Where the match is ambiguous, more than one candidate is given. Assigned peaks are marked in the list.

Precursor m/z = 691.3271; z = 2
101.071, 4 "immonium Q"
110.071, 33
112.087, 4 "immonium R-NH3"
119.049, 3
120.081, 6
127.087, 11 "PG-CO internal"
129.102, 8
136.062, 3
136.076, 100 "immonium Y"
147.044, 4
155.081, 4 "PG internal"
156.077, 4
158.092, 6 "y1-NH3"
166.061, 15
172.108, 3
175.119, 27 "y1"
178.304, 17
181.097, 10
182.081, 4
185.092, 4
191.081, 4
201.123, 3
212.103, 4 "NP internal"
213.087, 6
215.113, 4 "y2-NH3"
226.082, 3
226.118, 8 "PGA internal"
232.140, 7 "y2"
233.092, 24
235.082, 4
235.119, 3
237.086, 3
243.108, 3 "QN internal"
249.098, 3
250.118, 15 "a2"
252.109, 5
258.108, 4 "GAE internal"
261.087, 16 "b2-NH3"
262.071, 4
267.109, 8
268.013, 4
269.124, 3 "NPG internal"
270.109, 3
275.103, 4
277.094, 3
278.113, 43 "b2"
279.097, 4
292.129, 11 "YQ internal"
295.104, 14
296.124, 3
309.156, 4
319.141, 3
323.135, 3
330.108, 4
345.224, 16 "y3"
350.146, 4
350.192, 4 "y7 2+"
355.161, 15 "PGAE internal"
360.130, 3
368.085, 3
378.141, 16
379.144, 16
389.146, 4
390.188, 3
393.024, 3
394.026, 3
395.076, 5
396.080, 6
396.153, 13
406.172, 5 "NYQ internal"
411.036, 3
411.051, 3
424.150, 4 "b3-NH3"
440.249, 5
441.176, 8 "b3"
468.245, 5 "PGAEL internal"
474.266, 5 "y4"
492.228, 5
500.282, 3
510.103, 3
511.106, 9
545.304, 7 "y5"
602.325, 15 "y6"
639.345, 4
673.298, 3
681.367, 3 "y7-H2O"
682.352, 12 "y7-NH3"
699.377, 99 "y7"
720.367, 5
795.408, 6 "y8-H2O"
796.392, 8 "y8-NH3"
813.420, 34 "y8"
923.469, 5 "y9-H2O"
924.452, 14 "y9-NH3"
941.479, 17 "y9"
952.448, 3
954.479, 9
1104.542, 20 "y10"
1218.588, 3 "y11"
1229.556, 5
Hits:
1. YNYQNPGAELGR, probability 0.99
Modified residues: none | Calculated mass: 1380.6422 Da | Explained intensity: 61% | Taxon: Scylla paramamosain | Measured neutral mass: 1380.640 Da | Termini: one end was not made by the enzyme

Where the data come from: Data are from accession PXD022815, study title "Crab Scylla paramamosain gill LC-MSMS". The sample was taken from Scylla paramamosain. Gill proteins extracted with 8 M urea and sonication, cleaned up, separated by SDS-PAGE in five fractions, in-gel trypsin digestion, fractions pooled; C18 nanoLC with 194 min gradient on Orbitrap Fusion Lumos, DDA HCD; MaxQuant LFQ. Digestion protease: trypsin. The measurements used Orbitrap Fusion Lumos as the mass spectrometer and HCD for fragmentation.